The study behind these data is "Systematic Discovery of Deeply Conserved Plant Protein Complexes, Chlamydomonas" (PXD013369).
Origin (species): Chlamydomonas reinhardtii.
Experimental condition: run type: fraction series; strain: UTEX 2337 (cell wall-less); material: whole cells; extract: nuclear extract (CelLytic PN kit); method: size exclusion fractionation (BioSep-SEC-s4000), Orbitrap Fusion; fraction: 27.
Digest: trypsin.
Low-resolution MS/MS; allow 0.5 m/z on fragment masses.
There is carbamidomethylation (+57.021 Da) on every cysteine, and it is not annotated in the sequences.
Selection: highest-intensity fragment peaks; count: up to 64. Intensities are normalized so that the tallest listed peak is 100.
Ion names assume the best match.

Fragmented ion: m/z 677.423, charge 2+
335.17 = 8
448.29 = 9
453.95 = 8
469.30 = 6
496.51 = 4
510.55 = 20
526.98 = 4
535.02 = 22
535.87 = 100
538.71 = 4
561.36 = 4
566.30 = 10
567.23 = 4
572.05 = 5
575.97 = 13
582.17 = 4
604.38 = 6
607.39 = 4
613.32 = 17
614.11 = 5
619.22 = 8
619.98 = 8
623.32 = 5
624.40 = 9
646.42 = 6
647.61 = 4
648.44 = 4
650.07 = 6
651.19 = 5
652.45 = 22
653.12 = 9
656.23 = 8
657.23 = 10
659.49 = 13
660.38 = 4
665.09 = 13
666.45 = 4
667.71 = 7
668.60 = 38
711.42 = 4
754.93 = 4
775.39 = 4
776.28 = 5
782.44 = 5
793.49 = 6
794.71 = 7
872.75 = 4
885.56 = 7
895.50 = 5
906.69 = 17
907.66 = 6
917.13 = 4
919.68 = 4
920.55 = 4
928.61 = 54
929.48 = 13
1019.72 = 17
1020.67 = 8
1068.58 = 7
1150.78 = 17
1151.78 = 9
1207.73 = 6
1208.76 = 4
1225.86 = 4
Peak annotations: 335.17 -> y3+ | 448.29 -> y4+ | 561.36 -> y5+ | 885.56 -> y9+ | 1225.86 -> y12+ | 613.32 -> y12++ | 469.30 -> b4+ | 566.30 -> b5+ | 623.32 -> b6+ | 793.49 -> b8+ | 906.69 -> b9+ | 453.95 -> b9++ | 1019.72 -> b10+ | 510.55 -> b10++ | 1150.78 -> b11+ | 575.97 -> b11++ | 1207.73 -> b12+ | 666.45 -> a7+ | 668.60 -> precursor-H2O++ | 567.23 -> b5+ isotope | 907.66 -> b9+ isotope | 1020.67 -> b10+ isotope | 1151.78 -> b11+ isotope
Plausible peptides:
1. KALRPGAVILMGK | 99%
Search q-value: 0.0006 | Protein match: 60S acidic ribosomal protein P0 (CHLRE_12g520500v5, A8J5Z0) | Position in protein: 46-58 | Taxon: Chlamydomonas reinhardtii | Residues whose order the peaks leave open: A2-R4, A7-V8